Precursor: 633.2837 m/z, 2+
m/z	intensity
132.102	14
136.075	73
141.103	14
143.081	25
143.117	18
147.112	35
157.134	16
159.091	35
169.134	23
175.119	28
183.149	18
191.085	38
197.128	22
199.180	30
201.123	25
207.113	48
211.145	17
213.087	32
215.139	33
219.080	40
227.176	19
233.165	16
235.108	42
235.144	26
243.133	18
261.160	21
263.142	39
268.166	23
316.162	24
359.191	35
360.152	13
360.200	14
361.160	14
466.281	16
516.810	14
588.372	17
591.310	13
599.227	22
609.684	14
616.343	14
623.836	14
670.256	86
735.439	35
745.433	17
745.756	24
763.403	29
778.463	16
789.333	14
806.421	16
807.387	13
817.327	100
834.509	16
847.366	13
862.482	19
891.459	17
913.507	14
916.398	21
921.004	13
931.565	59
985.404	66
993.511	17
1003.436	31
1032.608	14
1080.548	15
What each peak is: [(132.10, "y1"), (263.14, "y2"), (599.23, "b5"), (670.26, "b6"), (789.33, "a7"), (817.33, "b7"), (916.40, "b8"), (985.40, "b9-H2O"), (1003.44, "b9")]
Sequence: HSQDMAFVSML [firm]
Modified residues: none | Formula: C54H84N14O17S2 | Precursor mass error: -4.1 ppm | Bonds covered: 6 of 10 | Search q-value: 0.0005 | Observed mass: 1264.553 Da | Peptide ends: one end was not made by the enzyme | Order not shown by the fragments: H1-M5

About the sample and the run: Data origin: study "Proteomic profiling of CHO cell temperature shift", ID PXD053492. The biological material was derived from Cricetulus griseus. Recorded for this sample: strain: CHO-K1 (monoclonal antibody producing); material: cells; medium: SFM-II; treatment: temperature shift to 31 °C. Protease: trypsin. Spectra were acquired by HCD fragmentation; the instrument was Orbitrap Eclipse.